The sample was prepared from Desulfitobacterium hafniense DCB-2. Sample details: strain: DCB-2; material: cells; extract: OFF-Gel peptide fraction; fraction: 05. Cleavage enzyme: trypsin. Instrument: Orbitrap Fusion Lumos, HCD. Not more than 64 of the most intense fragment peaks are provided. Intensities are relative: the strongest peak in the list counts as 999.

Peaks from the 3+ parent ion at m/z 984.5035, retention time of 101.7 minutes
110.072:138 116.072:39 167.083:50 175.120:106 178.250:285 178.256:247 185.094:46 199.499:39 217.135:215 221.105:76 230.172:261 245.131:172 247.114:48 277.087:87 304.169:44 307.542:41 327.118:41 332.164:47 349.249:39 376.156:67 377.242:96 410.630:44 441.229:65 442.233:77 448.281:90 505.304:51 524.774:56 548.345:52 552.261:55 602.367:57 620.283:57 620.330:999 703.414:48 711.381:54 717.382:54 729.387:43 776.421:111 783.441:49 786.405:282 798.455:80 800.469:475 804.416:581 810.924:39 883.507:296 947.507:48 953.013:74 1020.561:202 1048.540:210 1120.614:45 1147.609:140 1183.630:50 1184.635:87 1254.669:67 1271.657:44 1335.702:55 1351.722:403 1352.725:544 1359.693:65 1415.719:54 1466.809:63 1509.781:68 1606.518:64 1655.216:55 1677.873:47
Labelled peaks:
- 620.330: b4
- 804.416: b6
- 1352.725: y13-CH4SO 13C
- 800.469: y8
- 1351.722: y13-CH4SO
- 883.507: y9-CH4SO
- 786.405: b6-H2O
- 230.172: intact tag
- 217.135: internal-PF-CO
- 1048.540: b8
- 1020.561: y10-CH4SO
- 245.131: internal-PF
- 1147.609: b9
- 110.072: imm(H)
- 776.421: a6
- 175.120: y1
- 377.242: b1
- 448.281: b2
- 277.087: internal-M[Oxidation]E
- 1254.669: y12-CH4SO
- 376.156: internal-VM[Oxidation]E
- 1359.693: b11-CH4SO
- 602.367: y6
- 620.283: internal-PFVM[Oxidation]E
- 1415.719: y13
- 717.382: b5
- 505.304: b3
- 1183.630: y11-CH4SO
- 167.083: internal-PS-H2O
- 783.441: y8-NH3
- 703.414: y7
- 247.114: internal-VM[Oxidation]
- 947.507: y9
- 332.164: internal-SPF
- 185.094: internal-PS
- 349.249: a1
Ranking:
- [TMT6plex]-FAGDPSPFVM[Oxidation]ELPAYHM[Oxidation]PTAGSVLR | 99%
Mods: a TMT 6/10/11-plex tag on the N-terminus, oxidation on M10 and oxidation on M17 | Monoisotopic mass: 2950.4560 Da | Intensity explained: 76% | From protein: Ferrous iron transport protein B (Dhaf_3459, B8FQ16) | Protein positions: 475-499 | Taxon: Desulfitobacterium hafniense